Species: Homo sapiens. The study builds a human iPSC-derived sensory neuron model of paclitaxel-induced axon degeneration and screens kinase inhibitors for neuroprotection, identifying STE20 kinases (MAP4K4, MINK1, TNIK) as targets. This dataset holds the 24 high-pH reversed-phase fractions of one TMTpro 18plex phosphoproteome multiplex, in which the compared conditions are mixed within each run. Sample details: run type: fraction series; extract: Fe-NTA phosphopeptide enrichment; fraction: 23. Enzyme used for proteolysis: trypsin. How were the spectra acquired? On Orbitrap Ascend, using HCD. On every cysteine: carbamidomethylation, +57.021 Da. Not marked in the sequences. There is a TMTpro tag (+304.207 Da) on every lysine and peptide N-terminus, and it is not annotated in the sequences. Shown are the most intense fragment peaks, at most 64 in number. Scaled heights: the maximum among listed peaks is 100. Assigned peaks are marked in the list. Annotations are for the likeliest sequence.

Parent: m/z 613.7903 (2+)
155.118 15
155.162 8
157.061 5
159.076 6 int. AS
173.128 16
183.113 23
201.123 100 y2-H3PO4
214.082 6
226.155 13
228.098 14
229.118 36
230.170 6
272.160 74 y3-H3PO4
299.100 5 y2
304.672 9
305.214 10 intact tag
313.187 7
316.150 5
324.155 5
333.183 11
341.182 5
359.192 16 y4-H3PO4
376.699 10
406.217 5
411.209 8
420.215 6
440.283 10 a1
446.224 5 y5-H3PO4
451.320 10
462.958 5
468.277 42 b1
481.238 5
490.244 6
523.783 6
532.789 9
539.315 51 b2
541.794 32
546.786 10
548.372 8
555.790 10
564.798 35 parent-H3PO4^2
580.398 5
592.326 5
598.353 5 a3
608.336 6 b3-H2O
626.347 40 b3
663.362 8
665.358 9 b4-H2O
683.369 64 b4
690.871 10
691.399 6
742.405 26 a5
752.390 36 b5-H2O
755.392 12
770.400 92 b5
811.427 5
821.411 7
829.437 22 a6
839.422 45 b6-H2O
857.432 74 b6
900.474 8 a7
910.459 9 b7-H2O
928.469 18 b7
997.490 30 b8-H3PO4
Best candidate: YASGSSAS(ph)L
Match confidence: strong
Modified residues: phosphorylation on S8
Elemental formula: C43[13C]7H81N10[15N]2O21P
Theoretical neutral mass: 1225.5552 Da
Backbone bonds with an ion: 7 of 8
Taxon: Homo sapiens
Cleavage: one end was not made by the enzyme
Residues the ladder does not order: S8-L9